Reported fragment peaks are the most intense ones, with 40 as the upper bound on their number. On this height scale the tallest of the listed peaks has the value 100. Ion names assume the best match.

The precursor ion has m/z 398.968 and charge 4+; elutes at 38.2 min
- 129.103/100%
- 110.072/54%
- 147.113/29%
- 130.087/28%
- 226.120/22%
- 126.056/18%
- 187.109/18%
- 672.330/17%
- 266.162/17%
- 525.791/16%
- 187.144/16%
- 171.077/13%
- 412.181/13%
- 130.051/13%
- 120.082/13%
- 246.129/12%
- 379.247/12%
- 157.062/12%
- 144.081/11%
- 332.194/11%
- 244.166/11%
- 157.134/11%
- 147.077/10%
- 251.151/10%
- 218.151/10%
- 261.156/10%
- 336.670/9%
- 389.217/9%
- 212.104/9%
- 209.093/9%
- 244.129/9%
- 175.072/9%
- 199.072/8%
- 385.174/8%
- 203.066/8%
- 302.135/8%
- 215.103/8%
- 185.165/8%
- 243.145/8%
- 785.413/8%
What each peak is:
imm H	110.07
y1-H2O	129.10
y1-NH3	130.09
y1	147.11
b2-NH3	199.07
y2-H2O	243.15
y2-NH3	244.13
y2	261.16
int SDV	302.14
y3	332.19
y6²⁺	336.67
int IHK	379.25
b4-H2O	412.18
y9²⁺	525.79
y6	672.33
y7	785.41
Matches:
1. QSDVIHKIPNEANK	fairly high, 90%
Explained intensity: 54%
Bonds covered: 6 of 13
From protein: Vitellogenin (NEMVEDRAFT_v1g205229, A7S177)
Residues: 27-40
Order taken from the database: Q1-I5, H6-K7, P9-E11

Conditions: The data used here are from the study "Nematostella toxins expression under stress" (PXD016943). Species of origin: Nematostella vectensis. Three female polyps per tube frozen in liquid nitrogen, lysed in 8 M urea/400 mM ammonium bicarbonate, centrifuged, BCA assay; 10 µg protein analysed by LC-MS/MS on Q Exactive Plus, label-free quantification, technical triplicates. Experimental condition: material: whole polyps (3 females pooled); strain: North Carolina population; treatment: control (20 °C, normal conditions). Protein digestion was performed with trypsin. The data were collected using HCD fragmentation.